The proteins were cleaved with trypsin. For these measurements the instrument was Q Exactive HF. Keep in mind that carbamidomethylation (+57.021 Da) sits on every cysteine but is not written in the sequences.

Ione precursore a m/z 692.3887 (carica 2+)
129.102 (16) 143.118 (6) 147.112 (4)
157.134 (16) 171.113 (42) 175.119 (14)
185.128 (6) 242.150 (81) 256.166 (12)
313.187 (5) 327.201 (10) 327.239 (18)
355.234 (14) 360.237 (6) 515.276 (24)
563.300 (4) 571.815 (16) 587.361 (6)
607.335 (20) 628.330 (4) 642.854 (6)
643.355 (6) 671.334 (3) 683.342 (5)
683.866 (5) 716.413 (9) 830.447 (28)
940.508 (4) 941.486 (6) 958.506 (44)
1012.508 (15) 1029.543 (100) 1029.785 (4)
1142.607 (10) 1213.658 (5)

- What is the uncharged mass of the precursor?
  1382.763 Da; that is (m/z − 1.00728) times 2.

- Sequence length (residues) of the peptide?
  A total of 13 residues.

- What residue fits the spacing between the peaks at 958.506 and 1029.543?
  Gap 71.037: alanine (A), residue mass 71.037.

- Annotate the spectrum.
  y1 +R = 175.119 | y3 +GK = 360.237 | y5 +NL = 587.361 | y7 +NE = 830.447 | y8 +Q = 958.506 | y9 +A = 1029.543 | y9 2+ = 515.276 | y10 2+ +I = 571.815 | y11 +A = 1213.658 | y11 2+ = 607.335 | y12 2+ +A = 642.854 | b2 +VA = 171.113 | b3 +A = 242.150 | b4 +I = 355.234 | y8-NH3 = 941.486 | y9-NH3 = 1012.508 | y10-NH3 2+ = 563.300 | a2 = 143.118 | a4 = 327.239 | internal AI-CO = 157.134 | internal AI = 185.128 | internal AAI = 256.166 | internal IAQ = 313.187 | internal AAIA = 327.201 | y12 2+ M+1 = 643.355

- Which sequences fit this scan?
  VAAIAQNENLGKR [99%]

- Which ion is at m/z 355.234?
  What appears at m/z 355.234 is b4, namely the first 4 residues (VAAI), charge 1+.

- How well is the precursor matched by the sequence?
  The m/z should be 692.3888 in theory, so the error is -0.1 ppm.